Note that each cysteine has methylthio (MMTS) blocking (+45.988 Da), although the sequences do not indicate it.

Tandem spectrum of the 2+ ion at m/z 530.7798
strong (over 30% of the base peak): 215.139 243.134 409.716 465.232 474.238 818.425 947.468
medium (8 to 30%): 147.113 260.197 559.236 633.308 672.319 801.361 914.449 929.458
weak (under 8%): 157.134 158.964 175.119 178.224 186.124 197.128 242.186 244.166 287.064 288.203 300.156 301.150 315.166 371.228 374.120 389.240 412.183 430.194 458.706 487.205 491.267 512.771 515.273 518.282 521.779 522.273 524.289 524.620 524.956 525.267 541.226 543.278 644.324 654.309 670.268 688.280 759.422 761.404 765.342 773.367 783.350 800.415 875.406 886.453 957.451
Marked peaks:
  147.113 y1+ +K
  260.197 y2+ +I
  389.240 y3+ +E
  518.282 y4+ +E
  633.308 y5+ +D
  761.404 y6+ +K
  818.425 y7+ +G
  409.716 y7++
  947.468 y8+ +E
  474.238 y8++
  243.134 b2+ +IE
  300.156 b3+ +G
  543.278 b5+ +KD
  672.319 b6+ +E
  801.361 b7+ +E
  914.449 b8+ +I
  242.186 y2-H2O+
  371.228 y3-H2O+
  800.415 y7-H2O+
  929.458 y8-H2O+
  465.232 y8-H2O++
  525.267 b5-H2O+
  654.309 b6-H2O+
  783.350 b7-H2O+
  215.139 a2+
  644.324 a6+
  773.367 a7+
  886.453 a8+
  521.779 parent-H2O++
  186.124 int GK
  301.150 int GKD
  315.166 int EGK
  374.120 int DEE
  430.194 int EGKD
  487.205 int DEEI
Top hit: IEGKDEEIK, 99%
Elemental formula: C45H77N11O18; Calculated mass: 1059.5448 Da; Precursor mass error: +0.2 ppm; Explained intensity: 87%; Cleavages seen: 8 of 8; From protein: Leucine zipper protein 1 (Luzp1, Q8R4U7); Protein positions: 75-83; Order taken from the database: none

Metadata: Taxon: Mus musculus. Conditions of this sample: strain: TSGFP trophoblast stem cell line; material: trophoblast stem cells; genotype: Tbl1x-3xFlag overexpression; treatment: PD0325901; dose: 3 µM; extract: anti-FLAG co-immunoprecipitation of nuclear extract, on-bead digest; method: Orbitrap Fusion Lumos. Digested with trypsin. Fragmentation | HCD.